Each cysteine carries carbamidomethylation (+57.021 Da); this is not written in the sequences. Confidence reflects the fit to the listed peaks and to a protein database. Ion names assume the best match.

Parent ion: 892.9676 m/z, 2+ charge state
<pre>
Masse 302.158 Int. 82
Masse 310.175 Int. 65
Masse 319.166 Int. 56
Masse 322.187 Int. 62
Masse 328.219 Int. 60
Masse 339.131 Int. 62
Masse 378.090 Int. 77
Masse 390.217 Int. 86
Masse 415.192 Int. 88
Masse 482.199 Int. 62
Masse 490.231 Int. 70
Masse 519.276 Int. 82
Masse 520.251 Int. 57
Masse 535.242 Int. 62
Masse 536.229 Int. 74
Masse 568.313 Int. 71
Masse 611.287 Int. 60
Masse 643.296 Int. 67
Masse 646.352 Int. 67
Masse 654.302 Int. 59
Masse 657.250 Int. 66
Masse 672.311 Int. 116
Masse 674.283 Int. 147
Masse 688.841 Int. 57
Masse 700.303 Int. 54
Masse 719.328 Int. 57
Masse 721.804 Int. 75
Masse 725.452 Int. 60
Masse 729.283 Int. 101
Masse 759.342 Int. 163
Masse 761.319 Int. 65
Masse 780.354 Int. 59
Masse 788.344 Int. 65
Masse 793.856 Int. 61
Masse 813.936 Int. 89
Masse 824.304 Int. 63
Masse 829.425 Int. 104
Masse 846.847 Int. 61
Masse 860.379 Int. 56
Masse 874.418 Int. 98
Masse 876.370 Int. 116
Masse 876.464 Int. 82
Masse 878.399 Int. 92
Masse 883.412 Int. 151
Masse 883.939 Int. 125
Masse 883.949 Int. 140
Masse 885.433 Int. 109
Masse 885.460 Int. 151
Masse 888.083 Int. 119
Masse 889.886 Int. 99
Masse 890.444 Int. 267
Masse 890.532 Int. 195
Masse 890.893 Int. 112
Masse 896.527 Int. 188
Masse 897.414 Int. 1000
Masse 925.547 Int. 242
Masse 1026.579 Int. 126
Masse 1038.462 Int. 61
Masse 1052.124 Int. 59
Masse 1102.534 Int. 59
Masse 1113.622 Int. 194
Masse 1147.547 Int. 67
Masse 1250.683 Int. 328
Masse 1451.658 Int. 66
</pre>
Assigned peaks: {"y9+": 925.547, "y10+": 1026.579, "y11+": 1113.622, "y12+": 1250.683, "y15++": 813.936, "b5+": 535.242, "b6+": 672.311, "b7+": 759.342, "b8+": 860.379, "y4-NH3+": 415.192, "b6-H2O+": 654.302, "b10-NH3++": 520.251, "prec-H2O++": 883.949}
Proposed sequence: TGFQTHSTPVLLAAGER
Conf.: probable, 90%
Modifications: none
Monoisotopic mass: 1783.9217 Da
Mass error: -0.6 ppm
Cleavages seen: 5 of 16
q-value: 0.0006
Residues whose order the peaks leave open: T1-G2, F3-T5, P9-R17

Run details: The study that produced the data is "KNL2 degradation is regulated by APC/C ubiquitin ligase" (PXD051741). Species: Arabidopsis thaliana. Proteins were subjected to digestion with trypsin. Data acquired on maXis.